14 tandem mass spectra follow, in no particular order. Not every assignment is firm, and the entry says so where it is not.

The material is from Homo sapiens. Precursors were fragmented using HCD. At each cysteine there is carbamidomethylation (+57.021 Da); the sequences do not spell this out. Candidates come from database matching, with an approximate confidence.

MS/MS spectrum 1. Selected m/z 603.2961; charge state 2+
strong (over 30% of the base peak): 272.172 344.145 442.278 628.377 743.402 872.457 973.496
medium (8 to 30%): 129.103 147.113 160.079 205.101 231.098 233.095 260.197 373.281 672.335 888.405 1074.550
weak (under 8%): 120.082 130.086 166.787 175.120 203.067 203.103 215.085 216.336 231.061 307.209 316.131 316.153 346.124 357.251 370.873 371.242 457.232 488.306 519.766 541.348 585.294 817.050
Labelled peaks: 175.120 y1 +R, 272.172 y2 +P, 371.242 y3 +V, 442.278 y4 +A, 541.348 y5 +V, 628.377 y6 +S, 743.402 y7 +D, 872.457 y8 +E, 973.496 y9 +T, 1074.550 y10 +T, 233.095 b2 +MT, 215.085 b2-H2O, 316.131 b3-H2O, 205.101 a2, 203.067 DS internal, 203.103 TT internal, 231.098 TE internal, 346.124 TED internal
Assignment: MTTEDSVAVPR (near certain, 99%)
Mass error: +1.5 ppm
Bond coverage: 10 of 10

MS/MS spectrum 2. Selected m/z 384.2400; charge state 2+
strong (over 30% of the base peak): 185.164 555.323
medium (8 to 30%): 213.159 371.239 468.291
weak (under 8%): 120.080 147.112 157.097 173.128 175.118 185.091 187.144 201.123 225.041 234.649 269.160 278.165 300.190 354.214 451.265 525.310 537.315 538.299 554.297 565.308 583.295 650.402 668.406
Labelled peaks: 175.118 y1 +R, 371.239 y3 +PV, 468.291 y4 +P, 234.649 y4++, 555.323 y5 +S, 278.165 y5++, 668.406 y6 +I, 213.159 b2 +VI, 300.190 b3 +S, 354.214 y3-NH3, 451.265 y4-NH3, 537.315 y5-H2O, 538.299 y5-NH3, 269.160 y5-H2O++, 650.402 y6-H2O, 185.164 a2, 157.097 SP-CO internal, 173.128 IS-CO internal, 185.091 SP internal, 201.123 IS internal
Assignment: VISPPVR (near certain, 99%)
Mass error: -6.1 ppm
Bond coverage: 5 of 6

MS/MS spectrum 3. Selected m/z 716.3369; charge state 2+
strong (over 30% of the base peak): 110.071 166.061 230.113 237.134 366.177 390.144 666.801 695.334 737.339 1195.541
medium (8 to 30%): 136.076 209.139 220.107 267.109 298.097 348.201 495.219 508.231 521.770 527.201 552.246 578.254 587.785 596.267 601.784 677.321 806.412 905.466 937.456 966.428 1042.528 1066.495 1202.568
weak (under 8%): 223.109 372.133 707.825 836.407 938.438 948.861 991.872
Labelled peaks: 230.113 y2 +PN, 390.144 y3 +C, 527.201 y4 +H, 737.339 y6 +PL, 836.407 y7 +V, 937.456 y8 +T, 1066.495 y9 +E, 1195.541 y10 +E, 666.801 y11++ +H, 237.134 b2 +VH, 366.177 b3 +E, 495.219 b4 +E, 596.267 b5 +T, 695.334 b6 +V, 905.466 b8 +PL, 1042.528 b9 +H, 521.770 b9++, 1202.568 b10 +C, 601.784 b10++, 372.133 y3-H2O, 578.254 b5-H2O, 677.321 b6-H2O, 209.139 a2, 707.825 prec-NH3++, 267.109 HE internal, 298.097 HC internal, 348.201 PLH internal, 508.231 PLHC internal, 110.071 imm. H
Assignment: VHEETVPLHCPN (near certain, 99%)
Mass error: -1.4 ppm
Bond coverage: 9 of 11

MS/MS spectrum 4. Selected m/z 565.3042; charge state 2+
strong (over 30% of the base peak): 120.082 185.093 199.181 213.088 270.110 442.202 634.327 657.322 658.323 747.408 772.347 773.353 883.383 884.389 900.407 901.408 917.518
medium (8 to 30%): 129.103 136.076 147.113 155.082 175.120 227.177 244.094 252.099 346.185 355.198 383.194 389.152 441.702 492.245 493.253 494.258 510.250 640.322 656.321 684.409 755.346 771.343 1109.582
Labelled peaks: 147.113 y1 +K, 634.327 y5, 747.408 y6 +I, 917.518 y8 +GL, 213.088 b2 +DP, 270.110 b3 +G, 383.194 b4 +L, 129.103 y1-H2O, 252.099 b3-H2O, 185.093 a2, 355.198 a4, 389.152 MEQ internal
Assignment: DPGLIMEQVK (near certain, 99%)
Mass error: +7.9 ppm
Bond coverage: 5 of 9

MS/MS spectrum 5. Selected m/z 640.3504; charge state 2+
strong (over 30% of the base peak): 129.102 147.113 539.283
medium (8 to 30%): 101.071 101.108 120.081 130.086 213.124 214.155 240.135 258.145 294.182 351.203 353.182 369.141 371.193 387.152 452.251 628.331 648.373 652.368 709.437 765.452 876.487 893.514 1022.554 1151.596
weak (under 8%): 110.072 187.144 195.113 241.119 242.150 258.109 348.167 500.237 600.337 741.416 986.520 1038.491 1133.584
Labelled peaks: 147.113 y1 +K, 294.182 y2 +F, 351.203 y3 +G, 452.251 y4 +T, 539.283 y5 +S, 652.368 y6 +L, 765.452 y7 +L, 893.514 y8 +Q, 1022.554 y9 +E, 1151.596 y10 +E, 258.145 b2 +KE, 628.331 b5 +EQL, 741.416 b6 +L, 986.520 b9 +STG, 1133.584 b10 +F, 129.102 y1-H2O, 130.086 y1-NH3, 876.487 y8-NH3, 240.135 b2-H2O, 241.119 b2-NH3, 101.108 a1, 600.337 a5, 214.155 QL-CO internal, 242.150 QL internal, 258.109 EQ internal, 353.182 EQL-H2O internal, 369.141 EEQ-H2O internal, 371.193 EQL internal, 387.152 EEQ internal, 500.237 EEQL internal, 101.071 imm. Q, 120.081 imm. F
Assignment: KEEQLLSTGFK (near certain, 99%)
Mass error: +3.3 ppm
Bond coverage: 10 of 10

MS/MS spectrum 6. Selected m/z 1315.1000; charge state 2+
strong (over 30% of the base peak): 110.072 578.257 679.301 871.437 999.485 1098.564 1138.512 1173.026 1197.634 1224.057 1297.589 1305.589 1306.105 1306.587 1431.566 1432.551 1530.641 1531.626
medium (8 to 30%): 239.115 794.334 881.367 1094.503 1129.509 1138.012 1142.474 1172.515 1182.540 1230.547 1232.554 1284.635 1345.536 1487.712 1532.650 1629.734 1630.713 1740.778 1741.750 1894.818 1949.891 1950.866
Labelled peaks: 578.257 y5, 679.301 y6 +T, 794.334 y7 +D, 881.367 y8 +S, 1142.474 y10 +FN, 1431.566 y13 +SSD, 1530.641 y14 +V, 1629.734 y15 +V, 1894.818 y17 +HQ, 871.437 b8, 999.485 b9 +Q, 1098.564 b10 +V, 1197.634 b11 +V, 1949.891 b18, 1094.503 b20++ +TH, 1138.012 b21++ +S, 1129.509 b21-NH3++, 1172.515 b22-H2O++, 1173.026 b22-NH3++, 1305.589 prec-H2O++, 1306.105 prec-NH3++, 239.115 TH internal, 110.072 imm. H, 1138.512 b21++ isotope
Assignment: GILGYTEHQVVSSDFNSDTHSSTF via the M+1 peak (very likely, 90%)
Bond coverage: 12 of 23

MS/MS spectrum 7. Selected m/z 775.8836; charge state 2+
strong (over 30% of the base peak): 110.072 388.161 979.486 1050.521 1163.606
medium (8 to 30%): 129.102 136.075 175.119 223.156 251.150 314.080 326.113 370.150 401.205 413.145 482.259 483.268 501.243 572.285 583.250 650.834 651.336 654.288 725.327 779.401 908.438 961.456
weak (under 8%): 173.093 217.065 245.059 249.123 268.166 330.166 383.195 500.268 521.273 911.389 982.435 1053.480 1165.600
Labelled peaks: 175.119 y1 +R, 779.401 y6, 908.438 y7 +E, 979.486 y8 +A, 1050.521 y9 +A, 1163.606 y10 +L, 650.834 y11++ +H, 388.161 b3 +SYH, 501.243 b4 +L, 572.285 b5 +A, 961.456 y8-H2O, 370.150 b3-H2O, 223.156 HL-CO internal, 251.150 HL internal, 110.072 imm. H, 136.075 imm. Y, 651.336 y11++ isotope
Assignment: SYHLAAEEQLSFR (near certain, 99%)
Mass error: +0.1 ppm
Bond coverage: 7 of 12

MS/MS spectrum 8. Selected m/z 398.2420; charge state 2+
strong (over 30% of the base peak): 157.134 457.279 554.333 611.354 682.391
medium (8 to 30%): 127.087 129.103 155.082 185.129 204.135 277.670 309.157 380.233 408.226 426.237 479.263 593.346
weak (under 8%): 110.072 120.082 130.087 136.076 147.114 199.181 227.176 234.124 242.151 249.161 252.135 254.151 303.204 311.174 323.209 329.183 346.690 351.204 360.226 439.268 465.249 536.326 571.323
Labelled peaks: 147.114 y1 +K, 204.135 y2 +G, 303.204 y3 +V, 360.226 y4 +G, 457.279 y5 +P, 554.333 y6 +P, 277.670 y6++, 611.354 y7 +G, 682.391 y8 +A, 185.129 b2 +LA, 242.151 b3 +G, 129.103 y1-H2O, 130.087 y1-NH3, 157.134 a2, 127.087 GP-CO internal, 155.082 GP internal, 252.135 GPP internal, 254.151 PGV internal, 309.157 GPPG internal, 311.174 PGVG internal, 351.204 PPGV internal, 408.226 PPGVG internal
Assignment: LAGPPGVGK (near certain, 99%)
Mass error: +5.5 ppm
Bond coverage: 8 of 8

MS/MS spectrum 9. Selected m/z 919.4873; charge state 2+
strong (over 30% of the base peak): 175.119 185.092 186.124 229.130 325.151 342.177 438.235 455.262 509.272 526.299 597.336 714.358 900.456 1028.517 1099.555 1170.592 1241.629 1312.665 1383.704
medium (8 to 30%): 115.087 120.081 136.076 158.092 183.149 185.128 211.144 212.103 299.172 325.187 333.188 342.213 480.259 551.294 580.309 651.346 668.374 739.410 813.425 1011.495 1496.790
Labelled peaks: 175.119 y1 +R, 333.188 y3 +SA, 480.259 y4 +F, 551.294 y5 +A, 714.358 y6 +Y, 813.425 y7 +V, 900.456 y8 +S, 1028.517 y9 +Q, 1099.555 y10 +A, 1170.592 y11 +A, 1241.629 y12 +A, 1312.665 y13 +A, 1383.704 y14 +A, 158.092 y1-NH3, 229.130 y2-NH3, 1011.495 y9-NH3, 185.128 LA internal, 342.177 AAAQ internal, 120.081 imm. F, 136.076 imm. Y
Assignment: [Carbamyl]-RLAAAAAAAQSVYAFSAR (near certain, 99%)
Mass error: +0.3 ppm
Bond coverage: 13 of 17

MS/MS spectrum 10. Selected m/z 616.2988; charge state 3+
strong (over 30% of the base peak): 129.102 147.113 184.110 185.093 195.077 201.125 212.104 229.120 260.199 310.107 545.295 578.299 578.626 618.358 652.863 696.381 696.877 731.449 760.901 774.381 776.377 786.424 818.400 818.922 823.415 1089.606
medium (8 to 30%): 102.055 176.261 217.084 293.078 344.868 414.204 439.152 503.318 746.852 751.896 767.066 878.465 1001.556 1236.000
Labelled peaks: 147.113 y1 +K, 260.199 y2 +L, 503.318 y5 +AAT, 618.358 y6 +D, 878.465 y8 +M[Oxidation]I, 545.295 y10++ +PN, 818.400 y15++, 212.104 b2 +NP, 129.102 y1-H2O, 195.077 b2-NH3, 310.107 b3-NH3, 439.152 b4-NH3, 184.110 a2, 102.055 imm. E
Assignment: NPDESSKPNM[Oxidation]IDAATLK (very likely, 90%)
Mass error: -1.8 ppm
Bond coverage: 7 of 16

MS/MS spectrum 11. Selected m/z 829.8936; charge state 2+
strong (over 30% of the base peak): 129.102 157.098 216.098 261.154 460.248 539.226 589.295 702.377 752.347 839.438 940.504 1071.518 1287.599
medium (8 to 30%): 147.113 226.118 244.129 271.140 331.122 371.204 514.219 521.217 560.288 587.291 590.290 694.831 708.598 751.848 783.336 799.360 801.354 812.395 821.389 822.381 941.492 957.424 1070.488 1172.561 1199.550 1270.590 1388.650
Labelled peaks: 147.113 y1 +K, 261.154 y2 +N, 460.248 y4 +AQ, 589.295 y5 +E, 702.377 y6 +L, 839.438 y7 +H, 1071.518 y9 +MT, 1172.561 y10 +T, 1287.599 y11 +D, 1388.650 y12 +T, 694.831 y12++, 751.848 y13++ +N, 157.098 b2 +GV, 271.140 b3 +N, 957.424 b9, 1070.488 b10 +L, 1199.550 b11 +E, 1270.590 b12 +A, 244.129 y2-NH3, 371.204 y3-H2O, 129.102 a2, 821.389 prec-NH3++, 216.098 NT internal, 752.347 y13++ isotope
Assignment: GVNTDTMTHLEAQNK (near certain, 99%)
Mass error: -0.2 ppm
Bond coverage: 12 of 14

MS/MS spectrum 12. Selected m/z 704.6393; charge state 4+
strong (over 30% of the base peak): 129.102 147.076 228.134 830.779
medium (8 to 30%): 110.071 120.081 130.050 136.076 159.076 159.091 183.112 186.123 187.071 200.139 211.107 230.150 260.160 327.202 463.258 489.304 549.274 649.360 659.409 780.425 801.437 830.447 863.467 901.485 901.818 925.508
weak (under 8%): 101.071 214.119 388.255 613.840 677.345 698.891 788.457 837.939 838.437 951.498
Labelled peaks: 147.076 y1 +Q, 260.160 y2 +I, 388.255 y3 +K, 489.304 y4 +T, 659.409 y6 +AV, 788.457 y7 +E, 925.508 y8 +H, 463.258 y8++, 613.840 y11++ +TSI, 649.360 y12++ +A, 698.891 y13++ +V, 780.425 y14++ +Y, 837.939 y15++ +D, 951.498 y17++ +NL, 801.437 y22+++, 830.447 y23+++ +S, 863.467 y24+++ +V, 901.485 y25+++ +N, 228.134 b2 +IN, 327.202 b3 +V, 130.050 y1-NH3, 211.107 b2-NH3, 200.139 a2, 186.123 NV-CO internal, 214.119 NV internal, 230.150 TK internal, 101.071 imm. Q, 110.071 imm. H, 136.076 imm. Y, 830.779 y23+++ isotope, 838.437 y15++ isotope, 901.818 y25+++ isotope
Assignment: INVSGLTTKNLDYVATSIHEAVTKIQ (very likely, 90%)
Mass error: +5.5 ppm
Bond coverage: 17 of 25

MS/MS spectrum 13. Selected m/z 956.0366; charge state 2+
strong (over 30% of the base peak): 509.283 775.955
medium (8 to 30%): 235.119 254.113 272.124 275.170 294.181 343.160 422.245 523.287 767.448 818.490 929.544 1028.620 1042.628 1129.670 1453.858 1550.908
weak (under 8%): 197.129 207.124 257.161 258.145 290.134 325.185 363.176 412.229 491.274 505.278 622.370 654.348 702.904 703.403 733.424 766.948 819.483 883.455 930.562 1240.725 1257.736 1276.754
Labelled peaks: 275.170 y2 +QK, 412.229 y3 +H, 509.283 y4 +P, 622.370 y5 +I, 818.490 y7 +PV, 1028.620 y9 +PL, 1129.670 y10 +T, 1257.736 y11 +Q, 1453.858 y13 +PV, 1550.908 y14 +P, 775.955 y14++, 290.134 b3 +STT, 654.348 b7, 883.455 b9 +QT, 257.161 y2-H2O, 258.145 y2-NH3, 491.274 y4-H2O, 1240.725 y11-NH3, 766.948 y14-H2O++, 767.448 y14-NH3++, 272.124 b3-H2O, 343.160 b4-H2O, 197.129 PV internal, 207.124 PH-CO internal, 235.119 PH internal, 294.181 PPV internal, 325.185 PVQ internal, 363.176 PHQ internal, 523.287 PPVQT internal
Assignment: STTAPPVQTPLPVIPHQK (near certain, 99%)
Mass error: -2.0 ppm
Bond coverage: 11 of 17

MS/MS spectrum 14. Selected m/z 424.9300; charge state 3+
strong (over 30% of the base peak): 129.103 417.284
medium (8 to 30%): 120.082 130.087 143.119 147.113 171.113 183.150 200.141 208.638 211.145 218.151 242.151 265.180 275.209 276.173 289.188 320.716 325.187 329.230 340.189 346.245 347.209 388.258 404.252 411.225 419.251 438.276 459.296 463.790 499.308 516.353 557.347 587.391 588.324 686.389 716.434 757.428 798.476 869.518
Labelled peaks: no ion series assigned
Assignment: no confident match